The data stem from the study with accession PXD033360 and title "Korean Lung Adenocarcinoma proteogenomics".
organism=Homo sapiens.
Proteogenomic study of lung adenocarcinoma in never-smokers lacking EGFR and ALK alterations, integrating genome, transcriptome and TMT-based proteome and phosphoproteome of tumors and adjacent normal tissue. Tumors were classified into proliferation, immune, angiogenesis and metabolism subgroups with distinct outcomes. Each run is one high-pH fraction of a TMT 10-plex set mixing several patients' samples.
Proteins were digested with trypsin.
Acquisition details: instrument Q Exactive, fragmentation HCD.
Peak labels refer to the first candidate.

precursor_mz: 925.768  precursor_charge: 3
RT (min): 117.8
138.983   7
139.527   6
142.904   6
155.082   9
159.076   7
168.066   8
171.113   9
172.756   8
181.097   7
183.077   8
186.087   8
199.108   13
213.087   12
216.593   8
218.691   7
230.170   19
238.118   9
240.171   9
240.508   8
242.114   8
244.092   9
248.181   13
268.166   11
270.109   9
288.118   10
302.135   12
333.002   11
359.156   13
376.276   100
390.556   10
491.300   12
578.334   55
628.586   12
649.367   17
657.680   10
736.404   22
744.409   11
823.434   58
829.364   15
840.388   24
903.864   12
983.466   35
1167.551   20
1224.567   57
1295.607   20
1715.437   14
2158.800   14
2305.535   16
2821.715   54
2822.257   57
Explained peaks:
  376.276 y1+ +K[TMT6plex]
  491.300 y2+ +D
  578.334 y3+ +S
  649.367 y4+ +A
  736.404 y5+ +S
  823.434 y6+ +S
  983.466 y7+ +C[Carbamidomethyl]
  1167.551 y9+ +PS
  1224.567 y10+ +G
  1295.607 y11+ +A
  840.388 y15++
  159.076 b2+ +GT
  288.118 b3+ +E
  359.156 b4+ +A
  829.364 b9+
  270.109 b3-H2O+
  155.082 int. PG
  171.113 int. GI
  181.097 int. PT-H2O
  186.087 int. GQ
  199.108 int. PT
  242.114 int. GPS
  268.166 int. PGI
  302.135 int. TEA
  230.170 whole tag
Plausible peptides: {"GTEAGQVGEPGIPTGEAGPSC[Carbamidomethyl]SSASDK[TMT6plex]": "secure, 99%"}
Mods: carbamidomethylation on C21 and a TMT 6/10/11-plex tag on K27
Monoisotopic mass: 2774.2868 Da
Explained intensity: 63%
Protein: Protein phosphatase 1G (PPM1G, O15355)
Protein positions: 221-247
Order not fixed by the main ion series: G1-T2, G5-E9, P10-I12, P13-E16, P19-S20